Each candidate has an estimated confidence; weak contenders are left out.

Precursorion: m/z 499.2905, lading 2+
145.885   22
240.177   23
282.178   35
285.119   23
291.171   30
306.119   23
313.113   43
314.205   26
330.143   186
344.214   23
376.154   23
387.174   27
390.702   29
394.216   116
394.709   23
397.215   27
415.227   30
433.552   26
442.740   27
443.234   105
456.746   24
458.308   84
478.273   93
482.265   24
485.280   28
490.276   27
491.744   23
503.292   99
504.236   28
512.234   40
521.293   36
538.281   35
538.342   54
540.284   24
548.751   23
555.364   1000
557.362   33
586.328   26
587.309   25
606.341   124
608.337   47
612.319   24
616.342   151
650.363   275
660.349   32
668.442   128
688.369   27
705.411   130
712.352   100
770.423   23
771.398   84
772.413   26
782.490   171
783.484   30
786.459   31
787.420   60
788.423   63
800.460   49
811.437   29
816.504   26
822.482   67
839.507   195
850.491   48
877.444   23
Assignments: 313.113 b3-NH3; 330.143 b3; 443.234 b4; 458.308 y4; 538.342 y5-NH3; 540.284 b5; 555.364 y5; 668.442 y6; 782.490 y7; 822.482 y8-NH3; 839.507 y8
Best hit: [+57.0215]-TGNIPALVR
Certainty: 0.85
Competing matches: none found
Modified residues: carbamidomethylation on the N-terminus
Elemental formula: C43H76N14O13
Calculated mass: 996.5716 Da
Precursor error: -5.2 ppm
Matched intensity: 45%
Bonds covered: 5 of 8
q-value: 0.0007
Species: Homo sapiens
Measured neutral mass: 996.566 Da

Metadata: Organism of origin: Homo sapiens. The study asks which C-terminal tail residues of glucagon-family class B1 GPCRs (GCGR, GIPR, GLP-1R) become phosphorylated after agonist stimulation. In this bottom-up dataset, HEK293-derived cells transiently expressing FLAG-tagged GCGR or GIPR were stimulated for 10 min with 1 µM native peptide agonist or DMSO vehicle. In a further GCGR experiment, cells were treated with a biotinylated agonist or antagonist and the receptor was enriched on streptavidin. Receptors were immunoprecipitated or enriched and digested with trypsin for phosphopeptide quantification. Sample details: strain: FreeStyle 293-F; material: cells; treatment: vehicle (DMSO); time: 10 min. The protein sample was treated with trypsin for digestion.